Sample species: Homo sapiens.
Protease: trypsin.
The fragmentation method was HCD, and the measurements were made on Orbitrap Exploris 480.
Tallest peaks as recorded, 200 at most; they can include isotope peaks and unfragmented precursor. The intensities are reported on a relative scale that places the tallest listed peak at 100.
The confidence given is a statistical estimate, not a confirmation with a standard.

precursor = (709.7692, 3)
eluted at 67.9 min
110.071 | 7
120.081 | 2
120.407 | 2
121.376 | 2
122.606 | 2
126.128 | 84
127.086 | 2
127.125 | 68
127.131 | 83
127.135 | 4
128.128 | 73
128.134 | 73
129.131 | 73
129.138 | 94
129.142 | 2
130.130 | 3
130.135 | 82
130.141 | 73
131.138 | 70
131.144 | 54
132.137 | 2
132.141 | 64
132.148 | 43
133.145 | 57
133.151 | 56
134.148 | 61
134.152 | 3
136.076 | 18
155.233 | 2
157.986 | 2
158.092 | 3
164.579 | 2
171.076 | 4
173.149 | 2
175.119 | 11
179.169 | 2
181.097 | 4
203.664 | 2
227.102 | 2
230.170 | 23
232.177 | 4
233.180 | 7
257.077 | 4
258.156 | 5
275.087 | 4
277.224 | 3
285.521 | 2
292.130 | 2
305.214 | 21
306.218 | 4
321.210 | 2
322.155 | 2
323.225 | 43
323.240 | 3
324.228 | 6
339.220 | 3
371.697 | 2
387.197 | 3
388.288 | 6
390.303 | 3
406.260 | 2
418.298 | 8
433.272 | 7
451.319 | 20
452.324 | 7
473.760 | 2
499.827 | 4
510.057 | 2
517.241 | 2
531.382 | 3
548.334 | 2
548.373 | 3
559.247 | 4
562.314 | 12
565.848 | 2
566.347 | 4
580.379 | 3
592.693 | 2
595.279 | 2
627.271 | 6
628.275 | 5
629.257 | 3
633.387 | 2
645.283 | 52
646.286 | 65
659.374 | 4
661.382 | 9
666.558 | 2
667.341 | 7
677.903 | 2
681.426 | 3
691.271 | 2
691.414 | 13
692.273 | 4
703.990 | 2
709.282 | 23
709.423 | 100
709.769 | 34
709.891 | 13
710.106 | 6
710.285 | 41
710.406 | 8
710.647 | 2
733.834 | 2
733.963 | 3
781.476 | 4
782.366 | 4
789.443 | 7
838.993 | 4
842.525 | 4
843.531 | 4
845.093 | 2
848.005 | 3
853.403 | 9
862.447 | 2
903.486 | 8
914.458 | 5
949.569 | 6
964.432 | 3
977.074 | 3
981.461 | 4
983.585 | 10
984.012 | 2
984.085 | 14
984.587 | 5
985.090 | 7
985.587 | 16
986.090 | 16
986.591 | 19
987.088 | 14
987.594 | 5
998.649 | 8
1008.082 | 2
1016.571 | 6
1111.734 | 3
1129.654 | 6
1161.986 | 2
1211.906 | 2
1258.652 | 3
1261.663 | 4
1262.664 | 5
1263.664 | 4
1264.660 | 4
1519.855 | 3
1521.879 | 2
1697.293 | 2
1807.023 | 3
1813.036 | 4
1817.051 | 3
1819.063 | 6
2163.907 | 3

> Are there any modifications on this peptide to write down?
Yes, this peptide carries a TMTpro tag on the N-terminus, a TMTpro tag on K8 and a TMTpro tag on K10.

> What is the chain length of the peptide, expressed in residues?
10 residues long.

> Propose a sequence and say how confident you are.
(+304.21)-QEVQNLIK(+304.21)DK(+304.21)
Reliability: 0.99

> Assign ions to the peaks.
tag reporter = 126.128; tag reporter = 127.125; tag reporter = 127.131; tag reporter = 127.135; tag reporter = 128.128; tag reporter = 128.134; tag reporter = 129.131; tag reporter = 129.138; tag reporter = 129.142; tag reporter = 130.130; tag reporter = 130.135; tag reporter = 130.141; tag reporter = 131.138; tag reporter = 131.144; tag reporter = 132.137; tag reporter = 132.141; tag reporter = 132.148; tag reporter = 133.145; tag reporter = 133.151; tag reporter = 134.148; tag reporter = 134.152; intact tag = 305.214; intact tag isotope = 306.218; b1 = 433.272; y1 = 451.319; y1 isotope = 452.324; y3²⁺ = 499.827; y2-H2O = 548.334; b2 = 562.314; y2 = 566.347; a3 = 633.387; b3 = 661.382; precursor³⁺ = 709.769; precursor³⁺ isotope = 710.106; y7²⁺ = 733.963; b8²⁺ = 781.476; b4 = 789.443; b9²⁺ = 838.993; b5 = 903.486; y3 = 998.649; b6 = 1016.571; y4 = 1111.734; b7 = 1129.654